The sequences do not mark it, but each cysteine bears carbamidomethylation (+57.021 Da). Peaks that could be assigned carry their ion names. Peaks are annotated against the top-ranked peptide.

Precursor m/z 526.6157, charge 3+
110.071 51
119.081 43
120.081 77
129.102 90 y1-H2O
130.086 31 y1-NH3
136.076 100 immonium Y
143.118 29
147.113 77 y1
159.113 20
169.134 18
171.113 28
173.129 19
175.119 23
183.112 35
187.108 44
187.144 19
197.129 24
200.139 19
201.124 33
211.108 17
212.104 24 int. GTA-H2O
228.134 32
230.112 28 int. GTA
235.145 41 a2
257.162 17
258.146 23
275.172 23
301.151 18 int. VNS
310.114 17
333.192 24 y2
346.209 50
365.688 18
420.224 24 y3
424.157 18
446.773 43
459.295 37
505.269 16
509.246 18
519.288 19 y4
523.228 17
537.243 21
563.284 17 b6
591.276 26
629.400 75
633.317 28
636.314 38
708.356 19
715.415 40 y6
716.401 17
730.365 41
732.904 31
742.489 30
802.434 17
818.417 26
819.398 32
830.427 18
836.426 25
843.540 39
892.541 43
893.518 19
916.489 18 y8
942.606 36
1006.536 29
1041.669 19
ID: VYGTAAVNSPVVSWK
Match confidence: confident
PTMs: none
Molecular formula: C73H112N18O21
Cleavages seen: 7 of 14

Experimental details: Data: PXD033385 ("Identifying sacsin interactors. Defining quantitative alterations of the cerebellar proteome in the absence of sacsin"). Species in the dataset: Homo sapiens and Mus musculus. Recorded for this sample: strain: C57BL/6; material: cerebellum; genotype: Sacs knockout; extract: whole tissue lysate (8 M urea); method: Orbitrap Exploris 480. The proteins underwent trypsin digestion. Fragmentation mode: HCD.